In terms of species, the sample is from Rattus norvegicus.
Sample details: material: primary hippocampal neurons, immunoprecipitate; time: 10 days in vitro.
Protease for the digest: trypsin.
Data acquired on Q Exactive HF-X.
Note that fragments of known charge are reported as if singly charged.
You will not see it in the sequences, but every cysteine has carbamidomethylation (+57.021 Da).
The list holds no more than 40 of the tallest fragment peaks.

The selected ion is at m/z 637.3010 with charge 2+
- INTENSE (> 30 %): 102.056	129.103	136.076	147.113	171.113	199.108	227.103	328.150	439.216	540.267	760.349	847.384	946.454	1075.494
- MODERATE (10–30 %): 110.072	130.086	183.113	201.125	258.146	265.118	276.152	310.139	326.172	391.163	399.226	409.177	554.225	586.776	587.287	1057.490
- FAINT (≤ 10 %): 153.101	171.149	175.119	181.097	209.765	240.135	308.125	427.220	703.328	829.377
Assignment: TPEVSGYTYEK [confident, 99%]
Chemical formula: C57H84N12O21
Calculated mass: 1272.5874 Da
Precursor mass error: +0.0 ppm
Explained intensity: 89%
Bond coverage: 10 of 10
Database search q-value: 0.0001
Protein: Microtubule-associated protein 1B (Map1b, P15205)
Location: 1959-1969
Protein's organism: Rattus norvegicus
Residues the ladder does not order: none
Marked peaks:
ion	m/z
y1	147.113
y2	276.152
y3	439.216
y4	540.267
y5	703.328
y6	760.349
y7	847.384
y8	946.454
y9	1075.494
y10^2+	586.776
b2	199.108
b3	328.150
b4	427.220
y1-18	129.103
y1-17	130.086
y2-18	258.146
y7-18	829.377
y9-18	1057.490
b2-18	181.097
b3-18	310.139
a2	171.113
a4	399.226
internal PE	227.103
internal YT	265.118
internal SGY	308.125
internal PEV	326.172
imm. E	102.056
imm. Y	136.076